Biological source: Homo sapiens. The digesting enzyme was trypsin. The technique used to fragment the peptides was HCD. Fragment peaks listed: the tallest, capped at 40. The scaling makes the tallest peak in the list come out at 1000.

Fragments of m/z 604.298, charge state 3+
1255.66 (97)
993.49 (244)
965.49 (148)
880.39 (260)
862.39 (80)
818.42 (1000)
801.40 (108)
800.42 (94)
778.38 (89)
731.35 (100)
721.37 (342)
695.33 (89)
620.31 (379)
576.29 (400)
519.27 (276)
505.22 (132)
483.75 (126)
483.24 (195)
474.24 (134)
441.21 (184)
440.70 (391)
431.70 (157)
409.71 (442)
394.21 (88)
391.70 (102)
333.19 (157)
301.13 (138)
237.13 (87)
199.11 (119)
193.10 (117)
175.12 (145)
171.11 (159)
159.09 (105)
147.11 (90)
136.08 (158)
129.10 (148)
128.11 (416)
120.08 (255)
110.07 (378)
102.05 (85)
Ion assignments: 175.12 [y1]; 333.19 [y3]; 519.27 [y4]; 620.31 [y5]; 721.37 [y6]; 818.42 [y7]; 409.71 [y7^2]; 394.21 [b3]; 880.39 [b7]; 440.70 [b7^2]; 993.49 [b8]; 800.42 [y7-H2O]; 801.40 [y7-NH3]; 862.39 [b7-H2O]; 431.70 [b7-H2O^2]; 128.11 [a1]; 965.49 [a8]; 171.11 [int. GL]; 199.11 [int. PT]; 301.13 [int. HY]; 102.05 [imm E]; 110.07 [imm H]; 136.08 [imm Y]; 159.09 [imm W]
Peptide: [Acetyl]-LTHYHEGLPTTWGTR, secure, 99%
Molecular formula: C82H119N23O24
Bond coverage: 8 of 14
Protein: Multifunctional procollagen lysine hydroxylase and glycosyltransferase LH3 (PLOD3, O60568)
Residues: 715-729
Taxon: Homo sapiens
Order not shown by the fragments: L1-H3, Y4-G7, G13-T14